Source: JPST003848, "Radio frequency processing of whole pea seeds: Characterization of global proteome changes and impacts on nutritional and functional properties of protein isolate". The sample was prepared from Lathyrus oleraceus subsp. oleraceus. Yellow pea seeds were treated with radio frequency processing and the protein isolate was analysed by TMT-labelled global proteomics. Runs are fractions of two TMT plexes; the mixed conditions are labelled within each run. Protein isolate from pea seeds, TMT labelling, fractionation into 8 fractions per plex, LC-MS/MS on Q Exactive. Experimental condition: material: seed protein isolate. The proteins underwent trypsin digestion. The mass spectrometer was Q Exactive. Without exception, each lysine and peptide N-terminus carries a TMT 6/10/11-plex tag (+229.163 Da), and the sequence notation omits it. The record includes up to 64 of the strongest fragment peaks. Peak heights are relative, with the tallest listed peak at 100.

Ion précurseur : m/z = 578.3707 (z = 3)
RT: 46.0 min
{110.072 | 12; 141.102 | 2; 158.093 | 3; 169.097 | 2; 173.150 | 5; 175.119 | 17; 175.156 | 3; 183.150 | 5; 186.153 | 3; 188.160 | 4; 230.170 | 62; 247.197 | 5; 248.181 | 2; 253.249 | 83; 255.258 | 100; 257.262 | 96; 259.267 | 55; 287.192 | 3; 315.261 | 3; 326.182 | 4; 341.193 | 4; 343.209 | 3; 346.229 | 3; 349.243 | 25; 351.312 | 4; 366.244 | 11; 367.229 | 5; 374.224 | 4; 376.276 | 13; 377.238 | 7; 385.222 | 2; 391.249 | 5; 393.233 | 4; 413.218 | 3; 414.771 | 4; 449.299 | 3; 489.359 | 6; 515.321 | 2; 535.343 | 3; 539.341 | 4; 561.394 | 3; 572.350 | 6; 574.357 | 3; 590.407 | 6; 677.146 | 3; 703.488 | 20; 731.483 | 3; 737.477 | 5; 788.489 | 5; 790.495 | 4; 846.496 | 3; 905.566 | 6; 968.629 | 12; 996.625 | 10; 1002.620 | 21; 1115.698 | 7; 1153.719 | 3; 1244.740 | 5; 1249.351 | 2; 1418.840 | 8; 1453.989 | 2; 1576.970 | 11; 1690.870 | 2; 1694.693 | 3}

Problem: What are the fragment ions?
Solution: y1 +K (376.276), y2 +L (489.359), y3 +T (590.407), y4 +F (737.477), y6 +PA (905.566), y7 +P (1002.620), b1 +G (287.192), b2 +S (374.224), b3 +K (731.483), b3++ (366.244), b4++ +P (414.771), b6 +PA (996.625), b7++ +F (572.350), b8 +T (1244.740), y5-H2O (790.495), a2 (346.229), a3 (703.488), a6 (968.629), whole tag (230.170)

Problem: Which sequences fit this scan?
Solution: GSKPPAFTLK
Conf.: firm, 99%

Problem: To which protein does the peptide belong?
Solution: Peroxiredoxin Q, chloroplastic (KIW84_040684, A0A9D5AKE0, Pisum sativum), residues 79 to 88.

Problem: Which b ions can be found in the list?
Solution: b1, b2, b3, b4, b6, b7 and b8.